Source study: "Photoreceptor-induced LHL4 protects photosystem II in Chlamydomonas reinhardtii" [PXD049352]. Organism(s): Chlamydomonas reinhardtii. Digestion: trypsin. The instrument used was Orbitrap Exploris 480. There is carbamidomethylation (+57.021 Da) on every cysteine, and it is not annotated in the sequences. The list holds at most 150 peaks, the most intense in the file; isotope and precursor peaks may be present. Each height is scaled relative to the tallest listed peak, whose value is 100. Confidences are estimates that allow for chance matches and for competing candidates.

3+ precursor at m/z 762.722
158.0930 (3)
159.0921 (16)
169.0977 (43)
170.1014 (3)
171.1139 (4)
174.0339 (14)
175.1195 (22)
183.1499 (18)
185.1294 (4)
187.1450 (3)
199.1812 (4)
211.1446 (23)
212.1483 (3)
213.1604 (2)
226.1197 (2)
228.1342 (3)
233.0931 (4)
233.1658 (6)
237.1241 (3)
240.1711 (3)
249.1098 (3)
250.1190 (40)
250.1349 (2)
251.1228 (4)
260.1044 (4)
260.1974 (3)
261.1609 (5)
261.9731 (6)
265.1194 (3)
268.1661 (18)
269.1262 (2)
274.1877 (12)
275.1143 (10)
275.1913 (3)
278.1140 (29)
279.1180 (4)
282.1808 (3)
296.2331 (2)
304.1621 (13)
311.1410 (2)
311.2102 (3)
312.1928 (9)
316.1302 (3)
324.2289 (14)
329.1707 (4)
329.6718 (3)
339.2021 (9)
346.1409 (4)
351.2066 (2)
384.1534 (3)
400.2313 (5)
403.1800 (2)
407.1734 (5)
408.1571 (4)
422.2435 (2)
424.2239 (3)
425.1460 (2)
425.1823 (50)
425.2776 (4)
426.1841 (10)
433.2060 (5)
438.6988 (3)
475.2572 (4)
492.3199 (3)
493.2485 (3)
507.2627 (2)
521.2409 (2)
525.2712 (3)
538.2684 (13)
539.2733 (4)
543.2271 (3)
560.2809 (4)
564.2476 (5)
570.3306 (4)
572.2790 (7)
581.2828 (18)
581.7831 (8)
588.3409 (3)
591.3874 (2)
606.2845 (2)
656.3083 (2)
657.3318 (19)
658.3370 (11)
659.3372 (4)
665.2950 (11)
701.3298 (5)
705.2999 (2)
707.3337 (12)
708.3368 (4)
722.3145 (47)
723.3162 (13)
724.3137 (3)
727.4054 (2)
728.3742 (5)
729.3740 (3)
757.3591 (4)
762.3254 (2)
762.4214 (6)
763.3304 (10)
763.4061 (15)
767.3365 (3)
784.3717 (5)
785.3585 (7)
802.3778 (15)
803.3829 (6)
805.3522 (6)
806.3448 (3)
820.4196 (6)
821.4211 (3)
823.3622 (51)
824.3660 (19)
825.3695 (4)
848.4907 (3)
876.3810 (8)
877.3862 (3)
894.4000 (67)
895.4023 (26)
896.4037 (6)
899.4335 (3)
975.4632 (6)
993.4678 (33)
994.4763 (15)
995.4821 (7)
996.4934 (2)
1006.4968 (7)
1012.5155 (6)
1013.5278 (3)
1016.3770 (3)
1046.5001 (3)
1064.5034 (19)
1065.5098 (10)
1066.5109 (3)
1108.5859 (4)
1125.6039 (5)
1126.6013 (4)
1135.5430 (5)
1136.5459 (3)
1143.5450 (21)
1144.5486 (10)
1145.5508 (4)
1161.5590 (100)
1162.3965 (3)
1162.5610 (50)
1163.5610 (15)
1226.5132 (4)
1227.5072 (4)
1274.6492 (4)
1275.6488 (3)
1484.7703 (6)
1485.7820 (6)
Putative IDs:
- NYFLYTPLLPAVATGTMEER	0.99
Intensity explained: 78% | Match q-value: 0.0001 | From protein: NADH:ubiquinone reductase (non-electrogenic) (CHLRE_19g750547v5, A0A2K3CNE3) | Protein's organism: Chlamydomonas reinhardtii
Peaks accounted for: y1-17 at 158.0930, internal PA at 169.0977, internal PA M+1 at 170.1014, internal AV at 171.1139, y1 at 175.1195, internal PL-28 at 183.1499, internal PL at 211.1446, internal PL M+1 at 212.1483, internal FL-28 at 233.1658, internal YT-28 at 237.1241, a2 at 250.1190, a2 M+1 at 251.1228, b2-18 at 260.1044, internal FL at 261.1609, internal YT at 265.1194, internal PAV at 268.1661, b2 at 278.1140, b2 M+1 at 279.1180, internal LPA at 282.1808, y2 at 304.1621, internal YF at 311.1410, internal TPL at 312.1928, internal PLL at 324.2289, internal PAVA at 339.2021, y7-18^2+ at 403.1800, b3-18 at 407.1734, b3-17 at 408.1571, internal YFL at 424.2239, b3 at 425.1823, internal TPLL at 425.2776, b3 M+1 at 426.1841, y3 at 433.2060, y8-18^2+ at 438.6988, internal LYTP at 475.2572, internal PLLPA at 492.3199, b4-17 at 521.2409, internal FLYT at 525.2712, b4 at 538.2684, b4 M+1 at 539.2733, y4 at 564.2476, y11-18^2+ at 572.2790, y11^2+ at 581.2828, y11^2+ M+1 at 581.7831, internal PLLPAV at 591.3874, y5 at 665.2950, b5 at 701.3298, y6 at 722.3145, y6 M+1 at 723.3162, y6 M+2 at 724.3137, b6-18 at 784.3717, b6-17 at 785.3585, b6 at 802.3778, b6 M+1 at 803.3829, y7-18 at 805.3522, y7 at 823.3622, y7 M+1 at 824.3660, y7 M+2 at 825.3695, y8-18 at 876.3810, y8-18 M+1 at 877.3862, y8 at 894.4000, y8 M+1 at 895.4023, y8 M+2 at 896.4037, b7 at 899.4335, y9-18 at 975.4632, y9 at 993.4678, y9 M+1 at 994.4763, y9 M+2 at 995.4821, y9 M+3 at 996.4934, b8 at 1012.5155, b8 M+1 at 1013.5278, y10-18 at 1046.5001, y10 at 1064.5034, y10 M+1 at 1065.5098, y10 M+2 at 1066.5109, b9 at 1125.6039, b9 M+1 at 1126.6013, y11-18 at 1143.5450, y11-18 M+1 at 1144.5486, y11-18 M+2 at 1145.5508, y11 at 1161.5590, y11 M+1 at 1162.5610, y11 M+2 at 1163.5610, y12 at 1274.6492, y12 M+1 at 1275.6488, y14 at 1484.7703, y14 M+1 at 1485.7820